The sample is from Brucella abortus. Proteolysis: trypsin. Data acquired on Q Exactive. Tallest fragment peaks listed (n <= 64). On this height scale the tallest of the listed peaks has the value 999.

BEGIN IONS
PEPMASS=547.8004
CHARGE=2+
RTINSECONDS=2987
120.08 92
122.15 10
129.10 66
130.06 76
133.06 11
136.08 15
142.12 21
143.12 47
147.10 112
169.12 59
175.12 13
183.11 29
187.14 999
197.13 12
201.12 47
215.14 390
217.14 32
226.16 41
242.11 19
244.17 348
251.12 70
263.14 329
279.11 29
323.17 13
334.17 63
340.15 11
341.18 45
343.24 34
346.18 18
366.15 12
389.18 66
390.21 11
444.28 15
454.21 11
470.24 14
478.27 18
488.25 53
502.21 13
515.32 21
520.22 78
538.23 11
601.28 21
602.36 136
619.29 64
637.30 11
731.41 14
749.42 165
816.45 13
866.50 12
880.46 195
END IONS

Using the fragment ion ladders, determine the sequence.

Precursor m/z 547.8004 at 2+ works out to 1093.586 Da neutral mass.

y ions, from the C-terminus, starting at water plus a proton (19.018):
y2 244.17: +225.15 = possibly K + P
y3 343.24: +99.07 = V
y4 444.28: +101.04 = T
y5 515.32: +71.04 = A
y6 602.36: +87.04 = S
y7 749.42: +147.06 = F
y8 880.46: +131.04 = M
End of the y ladder to MH+: 214.13 = possibly L/I + T

We read the b series from the N-terminus, starting from a proton (1.007):
b2 215.14: +214.13 = possibly L/I + T
b3 346.18: +131.04 = M

Together the steps give <214.13>MFSATV<225.15>, with each open stretch written as its mass.

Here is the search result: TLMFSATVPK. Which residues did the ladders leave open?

TL weighs 214.132, for the gap of 214.13.
PK weighs 225.148, for the gap of 225.15.
The whole peptide comes to 1093.584 Da, against 1093.586 measured.

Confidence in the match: 99%
Fragment annotation:
a2 187.14
b2 215.14
y2 244.17
y8 880.46
y7 749.42
y6 602.36
immonium F 120.08
int. MF-CO 251.12
y1-H2O 129.10
int. TV 201.12
y2-H2O 226.16
y3 343.24
int. MF 279.11
int. TV-H2O 183.11
y5 515.32
b3 346.18
y4 444.28
y7-H2O 731.41
b2-H2O 197.13
int. MFS 366.15